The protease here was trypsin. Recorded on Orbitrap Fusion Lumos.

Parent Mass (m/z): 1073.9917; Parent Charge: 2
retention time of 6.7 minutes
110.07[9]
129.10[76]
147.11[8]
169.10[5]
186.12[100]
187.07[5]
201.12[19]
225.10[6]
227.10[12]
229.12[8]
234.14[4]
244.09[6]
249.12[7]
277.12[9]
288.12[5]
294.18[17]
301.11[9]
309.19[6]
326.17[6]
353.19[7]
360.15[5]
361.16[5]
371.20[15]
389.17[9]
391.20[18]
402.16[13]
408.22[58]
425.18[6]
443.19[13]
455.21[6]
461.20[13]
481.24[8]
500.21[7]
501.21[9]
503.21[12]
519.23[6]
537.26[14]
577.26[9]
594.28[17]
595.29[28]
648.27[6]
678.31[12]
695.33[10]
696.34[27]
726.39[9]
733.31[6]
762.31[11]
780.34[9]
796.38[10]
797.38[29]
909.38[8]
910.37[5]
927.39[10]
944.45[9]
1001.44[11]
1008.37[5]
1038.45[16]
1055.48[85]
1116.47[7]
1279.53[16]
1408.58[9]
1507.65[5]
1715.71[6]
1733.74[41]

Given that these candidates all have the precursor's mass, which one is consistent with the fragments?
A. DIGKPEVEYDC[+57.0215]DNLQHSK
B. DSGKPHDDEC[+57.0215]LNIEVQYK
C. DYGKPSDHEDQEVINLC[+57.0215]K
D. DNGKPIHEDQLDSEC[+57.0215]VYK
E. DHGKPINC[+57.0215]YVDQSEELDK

A, which is DIGKPEVEYDC[+57.0215]DNLQHSK.

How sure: 99%
Assigned peaks: immonium H (110.07) | y1-H2O (129.10) | y1 (147.11) | a2 (201.12) | b2 (229.12) | y2 (234.14) | y3-H2O (353.19) | y3 (371.20) | y6 (726.39) | y8 (1001.44) | y9 (1116.47) | y10 (1279.53) | y11 (1408.58) | y12 (1507.65) | y14-H2O (1715.71) | y14 (1733.74)